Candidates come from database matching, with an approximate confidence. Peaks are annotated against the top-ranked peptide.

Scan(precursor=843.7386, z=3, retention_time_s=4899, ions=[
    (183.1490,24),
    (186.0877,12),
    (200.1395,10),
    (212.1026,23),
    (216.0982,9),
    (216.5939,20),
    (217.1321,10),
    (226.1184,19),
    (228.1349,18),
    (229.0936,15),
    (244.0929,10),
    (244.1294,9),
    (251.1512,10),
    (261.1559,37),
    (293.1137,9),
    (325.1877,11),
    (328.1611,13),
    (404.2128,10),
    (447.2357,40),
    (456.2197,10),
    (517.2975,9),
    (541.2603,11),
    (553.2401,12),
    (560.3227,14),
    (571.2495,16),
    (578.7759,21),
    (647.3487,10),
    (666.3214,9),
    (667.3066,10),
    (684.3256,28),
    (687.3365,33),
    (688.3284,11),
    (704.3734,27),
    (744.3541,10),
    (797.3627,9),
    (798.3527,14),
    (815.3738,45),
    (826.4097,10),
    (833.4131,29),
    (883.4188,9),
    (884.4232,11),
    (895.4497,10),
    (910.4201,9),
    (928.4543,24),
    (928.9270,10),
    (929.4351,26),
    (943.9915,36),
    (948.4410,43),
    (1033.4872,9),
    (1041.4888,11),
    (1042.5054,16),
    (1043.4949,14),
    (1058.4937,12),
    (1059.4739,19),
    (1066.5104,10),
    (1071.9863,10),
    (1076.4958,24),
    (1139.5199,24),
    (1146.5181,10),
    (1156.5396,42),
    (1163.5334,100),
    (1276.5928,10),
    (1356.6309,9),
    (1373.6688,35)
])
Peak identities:
* 261.1559 = y2+
* 447.2357 = y3+
* 560.3227 = y4+
* 647.3487 = y5+
* 704.3734 = y6+
* 833.4131 = y7+
* 948.4410 = y8+
* 1076.4958 = y9+
* 1163.5334 = y10+
* 1373.6688 = y12+
* 687.3365 = y12++
* 744.3541 = y13++
* 328.1611 = b4+
* 456.2197 = b5+
* 571.2495 = b6+
* 684.3256 = b7+
* 815.3738 = b8+
* 928.4543 = b9+
* 1042.5054 = b10+
* 1156.5396 = b11+
* 244.1294 = y2-NH3+
* 1058.4937 = y9-H2O+
* 1059.4739 = y9-NH3+
* 1146.5181 = y10-NH3+
* 1356.6309 = y12-NH3+
* 553.2401 = b6-H2O+
* 666.3214 = b7-H2O+
* 667.3066 = b7-NH3+
* 797.3627 = b8-H2O+
* 798.3527 = b8-NH3+
* 1139.5199 = b11-NH3+
* 186.0877 = int(GQ)
* 200.1395 = int(IN-CO)
* 212.1026 = int(NP)
* 216.0982 = int(SQ)
* 228.1349 = int(IN)
* 229.0936 = int(NN)
* 244.0929 = int(QD)
* 325.1877 = int(NPL)
* 541.2603 = int(PLSQD)
Top hit: AAGQQDLMINNPLSQDEGSLWNK
Reliability: firm
Formula: C107H169N31O38S | Bond coverage: 17 of 22 | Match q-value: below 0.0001 | Precursor neutral mass: 2528.194 Da

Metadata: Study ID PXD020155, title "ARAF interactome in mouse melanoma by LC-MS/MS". The sample under study is from Mus musculus. Sample details: strain: NRAS-mutated mouse melanoma cells; material: cultured melanoma cells; medium: HAM F-12 with 10% fetal bovine serum; extract: anti-ARAF immunoprecipitation, on-bead tryptic digest. Proteins were subjected to digestion with trypsin. Mass spectrometer Q Exactive HF-X, fragmentation HCD.